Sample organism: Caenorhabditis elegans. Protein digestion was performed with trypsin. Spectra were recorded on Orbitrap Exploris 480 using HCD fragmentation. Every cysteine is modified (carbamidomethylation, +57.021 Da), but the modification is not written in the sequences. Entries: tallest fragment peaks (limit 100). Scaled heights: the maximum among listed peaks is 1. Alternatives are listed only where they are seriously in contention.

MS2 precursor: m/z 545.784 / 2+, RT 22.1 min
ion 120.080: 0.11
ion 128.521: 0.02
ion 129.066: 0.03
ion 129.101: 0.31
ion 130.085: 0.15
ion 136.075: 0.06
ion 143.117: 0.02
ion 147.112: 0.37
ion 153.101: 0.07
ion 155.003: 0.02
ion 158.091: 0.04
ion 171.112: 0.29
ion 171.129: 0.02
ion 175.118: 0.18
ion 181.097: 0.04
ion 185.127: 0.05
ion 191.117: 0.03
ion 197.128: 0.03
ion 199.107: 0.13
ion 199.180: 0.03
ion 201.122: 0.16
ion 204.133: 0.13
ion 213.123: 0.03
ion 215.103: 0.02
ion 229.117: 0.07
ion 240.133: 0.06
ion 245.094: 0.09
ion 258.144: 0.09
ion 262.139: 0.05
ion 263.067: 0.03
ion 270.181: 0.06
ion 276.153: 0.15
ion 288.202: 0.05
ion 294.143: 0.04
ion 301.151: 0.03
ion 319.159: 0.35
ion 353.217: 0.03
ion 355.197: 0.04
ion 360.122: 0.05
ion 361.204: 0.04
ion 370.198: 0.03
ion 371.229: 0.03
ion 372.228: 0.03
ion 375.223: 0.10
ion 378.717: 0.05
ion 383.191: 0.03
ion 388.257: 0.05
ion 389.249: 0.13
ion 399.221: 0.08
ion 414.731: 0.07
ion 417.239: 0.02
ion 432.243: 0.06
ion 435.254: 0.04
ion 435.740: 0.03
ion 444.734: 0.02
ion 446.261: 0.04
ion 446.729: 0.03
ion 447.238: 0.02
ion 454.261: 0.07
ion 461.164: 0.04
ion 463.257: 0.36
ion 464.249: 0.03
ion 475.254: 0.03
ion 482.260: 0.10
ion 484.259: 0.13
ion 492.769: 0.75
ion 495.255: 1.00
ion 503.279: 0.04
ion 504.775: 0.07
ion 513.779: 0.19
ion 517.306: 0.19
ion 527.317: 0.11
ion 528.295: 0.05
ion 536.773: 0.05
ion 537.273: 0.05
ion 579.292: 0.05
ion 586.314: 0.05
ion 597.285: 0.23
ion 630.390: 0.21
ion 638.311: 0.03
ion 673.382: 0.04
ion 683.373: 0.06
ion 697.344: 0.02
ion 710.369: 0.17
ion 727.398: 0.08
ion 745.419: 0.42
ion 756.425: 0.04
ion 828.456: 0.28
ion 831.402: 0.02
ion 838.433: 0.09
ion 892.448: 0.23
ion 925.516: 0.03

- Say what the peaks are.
  175.12: y(1), 288.20: y(2), 389.25: y(3), 517.31: y(4), 630.39: y(5), 745.42: y(6), 892.45: y(7), 446.73: y(7)++, 495.26: y(8)++, 199.11: b(2), 461.16: b(4), 158.09: y(1)-NH3, 372.23: y(3)-NH3, 727.40: y(6)-H2O, 828.46: y(7)-CH4SO, 414.73: y(7)-CH4SO++, 463.26: y(8)-CH4SO++, 181.10: b(2)-H2O, 638.31: b(6)-CH4SO, 171.11: a(2), 513.78: p-CH4SO++, 536.77: p-H2O++, 537.27: p-NH3++, 360.12: int. PM[Oxidation]D

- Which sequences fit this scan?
  TPM[Oxidation]DLQTIR (almost certain)